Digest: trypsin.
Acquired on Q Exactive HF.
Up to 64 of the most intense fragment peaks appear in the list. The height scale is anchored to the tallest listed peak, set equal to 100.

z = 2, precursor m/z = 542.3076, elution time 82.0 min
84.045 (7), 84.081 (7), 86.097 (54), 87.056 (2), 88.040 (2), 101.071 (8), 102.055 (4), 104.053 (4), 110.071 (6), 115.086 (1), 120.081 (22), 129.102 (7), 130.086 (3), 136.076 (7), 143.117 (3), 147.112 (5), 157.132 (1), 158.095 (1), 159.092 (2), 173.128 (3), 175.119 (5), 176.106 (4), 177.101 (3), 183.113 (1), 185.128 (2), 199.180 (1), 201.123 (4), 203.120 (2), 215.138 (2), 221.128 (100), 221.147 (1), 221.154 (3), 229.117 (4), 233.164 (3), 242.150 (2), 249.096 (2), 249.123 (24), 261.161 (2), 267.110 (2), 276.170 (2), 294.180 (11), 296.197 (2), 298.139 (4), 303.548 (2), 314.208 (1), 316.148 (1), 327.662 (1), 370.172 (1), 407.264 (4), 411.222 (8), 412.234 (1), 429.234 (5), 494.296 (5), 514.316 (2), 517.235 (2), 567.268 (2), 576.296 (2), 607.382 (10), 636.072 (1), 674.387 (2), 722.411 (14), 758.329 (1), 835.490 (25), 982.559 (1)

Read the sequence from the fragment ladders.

At charge 2+, a precursor m/z of 542.3076 gives a neutral mass of 1082.601 Da.

y series, read from the C-terminus, beginning at water plus a proton (19.018):
y1 147.112: +128.094 = K
y2 294.180: +147.068 = F
y3 407.264: +113.084 = L/I
y4 494.296: +87.032 = S
y5 607.382: +113.086 = L/I
y6 722.411: +115.029 = D
y7 835.490: +113.079 = L/I
y8 982.559: +147.069 = F
Taking the last y ion from MH+ leaves 101.05 = T

The spectrum is assigned to TFLDLSLFK, calculated mass 1082.601 Da. Note that the steps do not separate L from I.

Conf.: 0.99
Fragment annotation:
a2: 221.128
Imm-L/I: 86.097
y7: 835.490
b2: 249.123
Imm-F: 120.081
y6: 722.411
y2: 294.180
y5: 607.382
y1-H2O: 129.102
Imm-K-NH3: 84.081
y1: 147.112
y4: 494.296
int LDLS: 429.234
int LD: 229.117
int DLS-H2O: 298.139
y3: 407.264
int LS: 201.123
int FL-CO: 233.164
y1-NH3: 130.086
int LS-CO: 173.128
int LSL-H2O: 296.197
int FL: 261.161
Imm-D: 88.040
y2-H2O: 276.170
int DLS: 316.148
int LS-H2O: 183.113
y8: 982.559
int LSL: 314.208